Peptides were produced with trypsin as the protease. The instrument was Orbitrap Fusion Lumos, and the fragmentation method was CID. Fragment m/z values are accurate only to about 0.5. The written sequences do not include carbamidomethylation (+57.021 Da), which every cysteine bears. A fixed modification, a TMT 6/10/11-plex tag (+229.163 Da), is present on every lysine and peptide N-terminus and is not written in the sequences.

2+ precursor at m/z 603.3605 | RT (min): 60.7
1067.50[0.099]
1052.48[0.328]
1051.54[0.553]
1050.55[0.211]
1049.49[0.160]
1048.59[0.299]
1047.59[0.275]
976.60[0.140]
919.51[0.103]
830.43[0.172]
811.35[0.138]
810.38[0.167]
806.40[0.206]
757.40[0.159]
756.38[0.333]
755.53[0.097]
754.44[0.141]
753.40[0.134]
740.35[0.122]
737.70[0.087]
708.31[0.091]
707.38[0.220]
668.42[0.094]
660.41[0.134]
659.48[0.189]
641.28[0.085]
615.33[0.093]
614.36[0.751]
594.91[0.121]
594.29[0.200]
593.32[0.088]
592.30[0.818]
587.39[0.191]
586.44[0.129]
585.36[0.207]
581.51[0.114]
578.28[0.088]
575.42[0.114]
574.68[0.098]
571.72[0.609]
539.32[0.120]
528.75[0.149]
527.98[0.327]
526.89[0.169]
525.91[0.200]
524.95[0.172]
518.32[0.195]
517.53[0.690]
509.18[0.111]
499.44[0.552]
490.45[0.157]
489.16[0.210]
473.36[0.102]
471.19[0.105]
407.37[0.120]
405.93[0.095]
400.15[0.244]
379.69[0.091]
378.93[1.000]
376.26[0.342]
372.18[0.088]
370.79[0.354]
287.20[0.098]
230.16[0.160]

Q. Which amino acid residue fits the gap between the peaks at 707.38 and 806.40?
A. Peak-to-peak difference 99.02; matches valine (V), residue mass 99.07.

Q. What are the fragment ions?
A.
y1 +K	376.26
y3 +SE	592.30
y4 +D	707.38
y5 +V	806.40
y6 +L	919.51
b1 +G	287.20
b2 +L	400.15
b3 +V	499.44
b4 +D	614.36
b6 +SE	830.43
a2	372.18
precursor-18^2	594.29
y3 M+1	593.32
b4 M+1	615.33
y4 M+1	708.31

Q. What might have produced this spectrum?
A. GLVDSEK
ID confidence: very likely

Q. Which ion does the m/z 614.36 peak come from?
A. Ion b4 is the peak at m/z 614.36: the first 4 residues (GLVD), charge 1+.

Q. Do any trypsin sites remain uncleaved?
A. Count: 0.

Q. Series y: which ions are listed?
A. y1, y3, y4, y5 and y6.